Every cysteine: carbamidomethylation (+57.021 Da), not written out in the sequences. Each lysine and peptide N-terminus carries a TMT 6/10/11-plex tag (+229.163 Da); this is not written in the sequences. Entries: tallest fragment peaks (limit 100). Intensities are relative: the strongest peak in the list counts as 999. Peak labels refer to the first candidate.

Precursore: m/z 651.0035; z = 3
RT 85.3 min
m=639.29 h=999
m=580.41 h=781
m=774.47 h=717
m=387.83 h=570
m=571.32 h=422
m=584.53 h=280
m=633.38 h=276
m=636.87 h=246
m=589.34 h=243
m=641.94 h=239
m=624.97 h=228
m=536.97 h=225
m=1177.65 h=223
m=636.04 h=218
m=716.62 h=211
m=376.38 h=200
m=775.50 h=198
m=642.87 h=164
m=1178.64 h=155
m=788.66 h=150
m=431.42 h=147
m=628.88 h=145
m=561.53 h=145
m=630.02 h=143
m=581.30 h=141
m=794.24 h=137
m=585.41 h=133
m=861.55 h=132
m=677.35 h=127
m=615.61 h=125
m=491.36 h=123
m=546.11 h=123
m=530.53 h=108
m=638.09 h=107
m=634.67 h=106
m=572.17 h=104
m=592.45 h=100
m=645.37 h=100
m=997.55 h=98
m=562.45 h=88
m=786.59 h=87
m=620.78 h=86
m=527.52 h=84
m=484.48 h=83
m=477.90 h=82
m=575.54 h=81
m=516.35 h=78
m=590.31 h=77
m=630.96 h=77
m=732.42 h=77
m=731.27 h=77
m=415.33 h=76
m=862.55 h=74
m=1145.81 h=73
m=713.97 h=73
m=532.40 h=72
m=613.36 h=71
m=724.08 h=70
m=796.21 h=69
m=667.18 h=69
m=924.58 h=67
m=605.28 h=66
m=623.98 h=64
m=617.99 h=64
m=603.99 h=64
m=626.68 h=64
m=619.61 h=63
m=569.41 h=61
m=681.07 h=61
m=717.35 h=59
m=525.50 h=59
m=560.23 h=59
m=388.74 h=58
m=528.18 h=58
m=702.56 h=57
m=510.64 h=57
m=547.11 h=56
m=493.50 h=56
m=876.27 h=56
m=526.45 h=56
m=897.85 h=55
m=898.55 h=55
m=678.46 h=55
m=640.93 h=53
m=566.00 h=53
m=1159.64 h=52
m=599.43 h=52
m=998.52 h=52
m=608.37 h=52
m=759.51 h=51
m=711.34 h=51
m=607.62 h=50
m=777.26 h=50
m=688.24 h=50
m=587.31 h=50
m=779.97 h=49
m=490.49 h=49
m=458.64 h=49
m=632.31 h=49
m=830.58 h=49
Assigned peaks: 376.38 -> y(1), 491.36 -> y(2), 677.35 -> y(3), 774.47 -> y(4), 387.83 -> y(4)^2, 861.55 -> y(5), 431.42 -> y(5)^2, 569.41 -> b(3), 546.11 -> b(8)^2, 1177.65 -> b(9), 589.34 -> b(9)^2, 788.66 -> b(12)^2, 536.97 -> b(8)-18^2, 580.41 -> b(9)-18^2, 628.88 -> b(10)-18^2, 645.37 -> precursor-18^3, 678.46 -> y(3) iso1, 775.50 -> y(4) iso1, 862.55 -> y(5) iso1, 1178.64 -> b(9) iso1
Proposed peptide: HSDLFSSSSPWDK
Certainty: 99%
Lower-ranked matches: -
Elemental formula: C82[13C]8H133N19[15N]2O27
Monoisotopic mass: 1949.9889 Da
Explained intensity: 35%
Backbone bonds with an ion: 6 of 12
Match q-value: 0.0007

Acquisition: The sample derives from Homo sapiens. GFP-trap pulldowns from stably transduced cells; on-bead reduction, alkylation, trypsin digestion; TMT 10plex/TMTpro16 labelling, pooling, high-pH RP fractionation; nano-LC Orbitrap Fusion SPS-MS3 data-dependent acquisition; Proteome Discoverer quantification. Conditions of this sample: material: GFP-trap pulldown from cultured cells; treatment: GFP-trap pull-down; method: TMT 10plex, high-pH fractionated, SPS-MS3, Proteome Discoverer result file. Protein digestion was performed with trypsin. Fragmented using CID. Fragment m/z values are accurate only to about 0.5.